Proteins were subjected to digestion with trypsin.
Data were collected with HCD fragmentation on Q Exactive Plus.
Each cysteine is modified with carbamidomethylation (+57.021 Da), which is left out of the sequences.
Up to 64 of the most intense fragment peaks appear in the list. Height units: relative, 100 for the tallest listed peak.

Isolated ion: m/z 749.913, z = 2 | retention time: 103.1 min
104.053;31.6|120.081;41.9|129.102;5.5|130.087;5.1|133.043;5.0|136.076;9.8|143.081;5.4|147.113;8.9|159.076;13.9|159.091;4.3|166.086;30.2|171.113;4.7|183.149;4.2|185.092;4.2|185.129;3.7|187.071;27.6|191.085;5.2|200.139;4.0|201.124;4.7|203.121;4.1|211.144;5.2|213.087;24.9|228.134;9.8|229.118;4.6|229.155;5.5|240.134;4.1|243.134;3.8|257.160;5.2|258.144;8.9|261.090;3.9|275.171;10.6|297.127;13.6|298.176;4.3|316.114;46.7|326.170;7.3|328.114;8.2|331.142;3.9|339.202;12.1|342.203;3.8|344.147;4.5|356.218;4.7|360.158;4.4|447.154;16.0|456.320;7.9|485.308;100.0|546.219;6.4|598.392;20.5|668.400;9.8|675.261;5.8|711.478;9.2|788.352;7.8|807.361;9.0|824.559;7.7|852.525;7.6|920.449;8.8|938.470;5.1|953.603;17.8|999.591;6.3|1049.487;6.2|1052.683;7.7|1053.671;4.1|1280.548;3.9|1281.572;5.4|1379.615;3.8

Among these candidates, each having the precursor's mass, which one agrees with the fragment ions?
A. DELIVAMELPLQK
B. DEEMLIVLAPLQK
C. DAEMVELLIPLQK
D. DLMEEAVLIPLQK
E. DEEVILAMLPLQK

Candidate C. The counts of b and y ions that match are 4 for A, 3 for B, 13 for C, 8 for D and 4 for E.

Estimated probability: 95%
Marked peaks:
imm. M: 104.053
y1-H2O: 129.102
y1-NH3: 130.087
y1: 147.113
a2: 159.076
int. IP-CO: 183.149
b2: 187.071
int. VE-CO: 201.124
int. IP: 211.144
int. VE: 229.118
int. EL: 243.134
y2-H2O: 257.160
y2-NH3: 258.144
int. EM: 261.090
y2: 275.171
b3: 316.114
int. PLQ: 339.202
int. VEL: 342.203
int. ELL: 356.218
int. EMV: 360.158
b4: 447.154
y4: 485.308
b5: 546.219
y5: 598.392
b6: 675.261
y6: 711.478
b7: 788.352
y7: 824.559
y8: 953.603